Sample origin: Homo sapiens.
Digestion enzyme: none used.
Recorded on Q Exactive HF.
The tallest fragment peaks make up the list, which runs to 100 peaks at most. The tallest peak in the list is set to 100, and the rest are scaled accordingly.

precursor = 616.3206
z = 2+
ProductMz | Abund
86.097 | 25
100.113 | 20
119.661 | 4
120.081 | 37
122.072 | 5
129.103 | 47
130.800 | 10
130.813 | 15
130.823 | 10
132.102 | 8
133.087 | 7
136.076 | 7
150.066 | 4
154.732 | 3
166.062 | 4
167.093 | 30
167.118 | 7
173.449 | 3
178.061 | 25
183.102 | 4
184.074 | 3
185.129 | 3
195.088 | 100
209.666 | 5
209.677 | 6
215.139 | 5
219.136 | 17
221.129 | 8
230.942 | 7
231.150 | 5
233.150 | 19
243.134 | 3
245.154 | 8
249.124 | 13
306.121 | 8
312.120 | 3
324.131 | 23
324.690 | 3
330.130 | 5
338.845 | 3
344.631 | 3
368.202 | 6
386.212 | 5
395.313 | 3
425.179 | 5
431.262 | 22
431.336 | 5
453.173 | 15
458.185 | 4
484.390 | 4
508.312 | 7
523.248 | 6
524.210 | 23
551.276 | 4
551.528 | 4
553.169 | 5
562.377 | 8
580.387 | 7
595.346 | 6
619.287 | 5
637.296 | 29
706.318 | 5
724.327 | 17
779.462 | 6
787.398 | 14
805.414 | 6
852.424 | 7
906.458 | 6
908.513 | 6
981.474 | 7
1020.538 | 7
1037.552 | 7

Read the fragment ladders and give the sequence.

Precursor neutral mass is 1230.627 Da (m/z 616.3206, charge state 2+).

y-ion ladder, read starting at the C-terminus, from H2O plus a proton (19.018):
y1 132.102: +113.084 = L/I
y2 233.150: +101.048 = T
y4 508.312: +275.162 = a gap that fits F + K (order open)
y5 595.346: +87.034 = S
y7 779.462: +184.116 = a gap that fits A + L/I (order open)
y8 908.513: +129.051 = E
y9 1037.552: +129.039 = E
Remaining mass between the last y ion and MH+: 194.08 = a gap that fits G + H (order open)

The b ladder begins at 1.007 (a proton) and is read from the N-terminus:
b2 195.088: +194.081 = a gap that fits G + H (order open)
b3 324.131: +129.043 = E
b4 453.173: +129.042 = E
b5 524.210: +71.037 = A
b6 637.296: +113.086 = L/I
b7 724.327: +87.031 = S
b8 852.424: +128.097 = K
MH+ minus water minus the last b ion: 361.20 = an open gap

b 852.424 plus y 233.150 differs from the neutral mass plus two protons by 147.07 = F

Putting the steps together: (194.081 Da)EEALSKFTL. This is not a full sequence. I and L are not distinguished.

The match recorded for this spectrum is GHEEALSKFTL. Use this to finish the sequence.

- GH: calculated 194.080, observed 194.081
Whole peptide: calculated 1230.624 Da, measured 1230.627.

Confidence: 0.99
Interpreted peaks: y(1) at 132.10 | y(2) at 233.15 | y(4) at 508.31 | y(5) at 595.35 | y(7) at 779.46 | y(8) at 908.51 | y(9) at 1037.55 | b(2) at 195.09 | b(3) at 324.13 | b(4) at 453.17 | b(5) at 524.21 | b(6) at 637.30 | b(7) at 724.33 | b(8) at 852.42 | y(2)-H2O at 215.14 | b(3)-H2O at 306.12 | b(6)-H2O at 619.29 | b(7)-H2O at 706.32 | b(9)-H2O at 981.47 | a(2) at 167.09 | a(4) at 425.18 | internal AL at 185.13 | internal FT-CO at 221.13 | internal FT at 249.12 | internal EEA-H2O at 312.12 | internal EEA at 330.13 | Imm-L/I at 86.10 | Imm-F at 120.08